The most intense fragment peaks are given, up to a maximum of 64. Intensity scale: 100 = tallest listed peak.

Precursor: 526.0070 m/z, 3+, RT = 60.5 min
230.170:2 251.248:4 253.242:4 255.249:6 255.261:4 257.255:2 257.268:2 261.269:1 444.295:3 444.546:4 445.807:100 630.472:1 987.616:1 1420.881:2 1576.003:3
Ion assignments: 1576.00 (prec) | 230.17 (intact tag) | 630.47 (a2) | 987.62 (b5)
Top candidate: (+229.16)-K(+229.16)AVETVNK(+229.16) (prob. 0.60)

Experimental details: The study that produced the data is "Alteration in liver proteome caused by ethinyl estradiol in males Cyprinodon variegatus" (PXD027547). Sample: Cyprinodon variegatus. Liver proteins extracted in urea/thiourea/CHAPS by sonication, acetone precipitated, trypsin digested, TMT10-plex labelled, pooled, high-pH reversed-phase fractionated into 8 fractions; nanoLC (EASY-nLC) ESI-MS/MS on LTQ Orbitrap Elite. Sample details: run type: fraction series; material: liver; sex: male; TMT mix: 5 ethinyl estradiol 100 ng/L pools and 5 solvent control (DMSO) pools; time: 7 days exposure. Digestion of the proteins employed trypsin. For these measurements the instrument was LTQ Orbitrap Elite.